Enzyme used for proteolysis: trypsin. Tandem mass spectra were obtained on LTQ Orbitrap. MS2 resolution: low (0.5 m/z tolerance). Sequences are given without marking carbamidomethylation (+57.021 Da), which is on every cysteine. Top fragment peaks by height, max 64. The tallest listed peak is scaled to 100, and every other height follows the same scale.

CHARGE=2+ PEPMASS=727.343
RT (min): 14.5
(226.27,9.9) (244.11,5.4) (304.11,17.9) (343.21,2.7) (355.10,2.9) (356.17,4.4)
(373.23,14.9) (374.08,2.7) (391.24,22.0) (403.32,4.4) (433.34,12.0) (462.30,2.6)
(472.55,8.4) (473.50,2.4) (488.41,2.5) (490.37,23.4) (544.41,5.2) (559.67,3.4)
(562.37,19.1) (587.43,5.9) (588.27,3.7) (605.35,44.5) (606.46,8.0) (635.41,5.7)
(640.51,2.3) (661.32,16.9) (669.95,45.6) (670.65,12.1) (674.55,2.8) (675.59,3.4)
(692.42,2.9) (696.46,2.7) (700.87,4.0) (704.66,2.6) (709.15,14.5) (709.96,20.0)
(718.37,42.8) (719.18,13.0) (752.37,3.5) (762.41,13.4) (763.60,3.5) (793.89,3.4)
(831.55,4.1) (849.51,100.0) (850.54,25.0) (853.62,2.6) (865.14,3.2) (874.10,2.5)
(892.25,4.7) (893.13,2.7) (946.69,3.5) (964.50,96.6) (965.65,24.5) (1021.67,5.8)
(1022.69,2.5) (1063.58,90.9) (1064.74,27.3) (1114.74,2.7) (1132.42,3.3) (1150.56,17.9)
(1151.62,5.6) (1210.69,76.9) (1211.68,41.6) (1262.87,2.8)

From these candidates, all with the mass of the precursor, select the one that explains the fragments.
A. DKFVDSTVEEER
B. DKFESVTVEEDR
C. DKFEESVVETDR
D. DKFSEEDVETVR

DKFVDSTVEEER, choice A. The b and y ions that match come to 19 for A, 7 for B, 9 for C and 9 for D.

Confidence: confident, 99%
Fragment matches:
226.27: b2-H2O
244.11: b2
304.11: y2
373.23: b3-H2O
374.08: b3-H2O 13C
391.24: b3
433.34: y3
462.30: a4
490.37: b4
544.41: y4-H2O
562.37: y4
587.43: b5-H2O
605.35: b5
606.46: b5 13C
661.32: y5
669.95: y11++
692.42: b6
718.37: precursor-H2O++
762.41: y6
763.60: y6 13C
831.55: y7-H2O
849.51: y7
850.54: y7 13C
964.50: y8
965.65: y8 13C
1021.67: b9
1022.69: b9 13C
1063.58: y9
1064.74: y9 13C
1150.56: b10
1151.62: b10 13C
1210.69: y10
1211.68: y10 13C